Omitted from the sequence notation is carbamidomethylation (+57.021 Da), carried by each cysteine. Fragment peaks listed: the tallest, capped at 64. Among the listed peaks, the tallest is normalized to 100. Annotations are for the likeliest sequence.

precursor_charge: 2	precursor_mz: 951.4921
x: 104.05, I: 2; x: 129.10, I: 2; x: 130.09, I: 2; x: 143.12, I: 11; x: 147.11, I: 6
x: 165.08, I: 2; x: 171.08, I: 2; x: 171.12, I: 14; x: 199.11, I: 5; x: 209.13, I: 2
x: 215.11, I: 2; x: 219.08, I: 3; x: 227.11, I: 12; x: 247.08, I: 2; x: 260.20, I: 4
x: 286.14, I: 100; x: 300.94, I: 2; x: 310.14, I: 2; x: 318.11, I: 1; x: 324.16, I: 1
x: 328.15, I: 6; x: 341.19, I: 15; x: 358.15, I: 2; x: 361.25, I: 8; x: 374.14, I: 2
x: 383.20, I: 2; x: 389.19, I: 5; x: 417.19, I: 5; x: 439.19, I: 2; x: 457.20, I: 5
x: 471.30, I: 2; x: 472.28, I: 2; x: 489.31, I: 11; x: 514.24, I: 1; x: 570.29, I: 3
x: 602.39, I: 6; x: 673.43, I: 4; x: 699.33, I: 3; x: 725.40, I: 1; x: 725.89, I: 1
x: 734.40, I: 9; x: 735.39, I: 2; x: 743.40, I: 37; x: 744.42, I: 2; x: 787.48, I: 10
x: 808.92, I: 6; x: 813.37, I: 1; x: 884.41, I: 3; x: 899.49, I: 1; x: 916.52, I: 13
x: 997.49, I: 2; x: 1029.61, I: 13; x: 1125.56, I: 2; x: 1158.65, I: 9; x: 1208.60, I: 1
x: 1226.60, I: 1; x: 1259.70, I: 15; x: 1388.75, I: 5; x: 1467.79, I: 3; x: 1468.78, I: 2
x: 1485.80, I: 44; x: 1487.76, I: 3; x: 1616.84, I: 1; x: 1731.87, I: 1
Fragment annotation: 147.11 (y1 +K), 260.20 (y2 +L), 361.25 (y3 +T), 489.31 (y4 +Q), 602.39 (y5 +I), 673.43 (y6 +A), 787.48 (y7 +N), 916.52 (y8 +E), 1029.61 (y9 +L), 1158.65 (y10 +E), 1259.70 (y11 +T), 1388.75 (y12 +E), 1485.80 (y13 +P), 743.40 (y13++), 1616.84 (y14 +M), 808.92 (y14++), 1731.87 (y15 +D), 171.12 (b2 +AV), 286.14 (b3 +D), 417.19 (b4 +M), 514.24 (b5 +P), 129.10 (y1-H2O), 130.09 (y1-NH3), 471.30 (y4-H2O), 472.28 (y4-NH3), 899.49 (y8-NH3), 1467.79 (y13-H2O), 1468.78 (y13-NH3), 734.40 (y13-H2O++), 143.12 (a2), 389.19 (a4), 199.11 (int PE-CO), 215.11 (int VD), 219.08 (int DM-CO), 227.11 (int PE), 247.08 (int DM), 310.14 (int PET-H2O), 328.15 (int PET), 358.15 (int MPE), 457.20 (int PETE), 570.29 (int PETEL), 699.33 (int PETELE), 104.05 (imm. M)
Candidate sequences:
1) AVDMPETELENAIQTLK	0.99
Molecular formula: C81H136N20O30S
Calculated monoisotopic mass: 1900.9452 Da
Mass error: +12.8 ppm
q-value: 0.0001
Organism: Carnobacterium maltaromaticum
Order not fixed by the main ion series: A1-V2

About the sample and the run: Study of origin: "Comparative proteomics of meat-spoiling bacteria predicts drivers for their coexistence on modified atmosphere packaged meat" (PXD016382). The sample: material: bacterial cells; medium: meat simulation medium; time: exponential growth phase. Proteins were cut into peptides with trypsin. Tandem mass spectra were obtained on Q Exactive HF-X by means of HCD fragmentation.